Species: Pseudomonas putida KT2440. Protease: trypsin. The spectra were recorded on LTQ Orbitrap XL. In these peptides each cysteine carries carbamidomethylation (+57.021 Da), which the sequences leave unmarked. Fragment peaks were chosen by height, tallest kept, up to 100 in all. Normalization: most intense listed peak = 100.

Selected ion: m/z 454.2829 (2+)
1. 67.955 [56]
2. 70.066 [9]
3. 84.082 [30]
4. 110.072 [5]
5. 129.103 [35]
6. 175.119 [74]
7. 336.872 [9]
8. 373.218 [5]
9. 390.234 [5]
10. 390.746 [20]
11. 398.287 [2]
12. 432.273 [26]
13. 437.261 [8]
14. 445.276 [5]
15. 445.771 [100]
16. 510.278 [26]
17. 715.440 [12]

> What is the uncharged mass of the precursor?
Taking the proton mass 1.00728 off the m/z and then multiplying by 2 gives 906.551 Da.

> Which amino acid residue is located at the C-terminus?
Residue: arginine (R).

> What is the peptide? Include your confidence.
KLRHPTR
Match confidence: secure, 98%

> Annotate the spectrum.
y_1	175.119
y_3	373.218
y_4	510.278
y_6²⁺	390.234
b_3	398.287
b_6-H2O	715.440
p-H2O²⁺	445.276
p-NH3²⁺	445.771
Imm-P	70.066
Imm-K-NH3	84.082
Imm-H	110.072

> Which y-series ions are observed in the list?
y1, y3, y4 and y6.

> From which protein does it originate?
RNA polymerase sigma factor RpoD (rpoD, P52327), residues 598 to 604.